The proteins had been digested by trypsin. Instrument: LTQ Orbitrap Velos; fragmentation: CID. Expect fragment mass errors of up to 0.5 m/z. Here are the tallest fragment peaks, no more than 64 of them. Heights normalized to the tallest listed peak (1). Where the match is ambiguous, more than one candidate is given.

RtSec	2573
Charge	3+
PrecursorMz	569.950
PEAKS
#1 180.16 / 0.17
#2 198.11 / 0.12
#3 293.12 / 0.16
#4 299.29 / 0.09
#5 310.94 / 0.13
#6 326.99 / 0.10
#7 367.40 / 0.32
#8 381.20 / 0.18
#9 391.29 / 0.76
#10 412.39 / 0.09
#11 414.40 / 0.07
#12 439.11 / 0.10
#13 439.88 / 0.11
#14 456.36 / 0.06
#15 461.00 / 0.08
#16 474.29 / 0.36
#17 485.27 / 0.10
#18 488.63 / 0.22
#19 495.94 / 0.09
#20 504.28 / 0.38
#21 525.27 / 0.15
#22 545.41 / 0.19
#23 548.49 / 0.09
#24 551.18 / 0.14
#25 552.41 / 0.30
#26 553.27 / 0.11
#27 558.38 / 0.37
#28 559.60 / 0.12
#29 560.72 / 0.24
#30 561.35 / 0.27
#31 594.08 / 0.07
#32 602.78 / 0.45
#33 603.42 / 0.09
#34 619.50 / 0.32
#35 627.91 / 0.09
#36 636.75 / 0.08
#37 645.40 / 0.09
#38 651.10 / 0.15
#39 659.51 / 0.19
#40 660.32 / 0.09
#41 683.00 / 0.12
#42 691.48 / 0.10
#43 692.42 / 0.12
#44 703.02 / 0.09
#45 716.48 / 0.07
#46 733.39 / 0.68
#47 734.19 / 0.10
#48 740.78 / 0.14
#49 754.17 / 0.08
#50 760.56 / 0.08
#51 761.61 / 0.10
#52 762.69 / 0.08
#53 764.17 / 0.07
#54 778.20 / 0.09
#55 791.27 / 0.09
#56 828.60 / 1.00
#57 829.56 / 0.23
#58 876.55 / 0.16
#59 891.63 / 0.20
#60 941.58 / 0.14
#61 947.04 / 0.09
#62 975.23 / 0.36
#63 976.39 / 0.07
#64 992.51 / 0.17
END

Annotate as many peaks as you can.
a2 299.29
y6++ 367.40
y3 391.29
b7++ 439.11
y8++ 474.29
b8++ 488.63
y4 504.28
b9++ 545.41
b10-H2O++ 594.08
b10++ 602.78
y5 619.50
b11++ 659.51
y12++ 691.48
b12++ 703.02
y6-NH3 716.48
y6 733.39
b6 761.61
y13-H2O++ 764.17
b7 876.55

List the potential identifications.
YYLHALDVNDLSER
Estimated confidence: 99%
Other candidates: none

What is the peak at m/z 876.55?
m/z: 876.55 | Ion: b7 | Description: the first 7 residues (YYLHALD), charge 1+

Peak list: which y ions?
y3, y4, y5, y6, y8 and y12.

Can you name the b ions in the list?
b6, b7, b8, b9, b10, b11 and b12.